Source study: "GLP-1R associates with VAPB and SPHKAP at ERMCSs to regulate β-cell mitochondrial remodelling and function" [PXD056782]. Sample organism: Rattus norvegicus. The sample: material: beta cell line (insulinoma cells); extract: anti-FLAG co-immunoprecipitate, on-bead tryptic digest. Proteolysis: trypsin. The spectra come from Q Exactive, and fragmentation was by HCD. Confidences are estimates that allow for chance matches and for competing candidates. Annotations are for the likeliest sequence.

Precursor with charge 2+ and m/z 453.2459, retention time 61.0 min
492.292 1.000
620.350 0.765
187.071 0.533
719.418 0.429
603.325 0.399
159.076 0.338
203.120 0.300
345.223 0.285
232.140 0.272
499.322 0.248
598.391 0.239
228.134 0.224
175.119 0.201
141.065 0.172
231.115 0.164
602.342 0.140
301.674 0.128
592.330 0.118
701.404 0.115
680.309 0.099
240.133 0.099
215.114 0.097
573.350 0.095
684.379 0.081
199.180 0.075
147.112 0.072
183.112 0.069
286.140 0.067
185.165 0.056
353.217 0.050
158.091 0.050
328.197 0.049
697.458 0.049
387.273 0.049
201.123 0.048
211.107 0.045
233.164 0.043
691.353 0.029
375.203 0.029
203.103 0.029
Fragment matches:
mz,ion
158.091,y1-NH3
159.076,a2
175.119,y1
187.071,b2
215.114,y2-NH3
228.134,internal VQ
232.140,y2
286.140,b3
328.197,y3-NH3
345.223,y3
375.203,internal VQF
492.292,y4
603.325,y5-NH3
620.350,y5
719.418,y6
Peptide call: GEVQFLGR
Estimated confidence: high
Calculated monoisotopic mass: 904.4767 Da | Mass error: +0.6 ppm | Cleavages seen: 6 of 7 | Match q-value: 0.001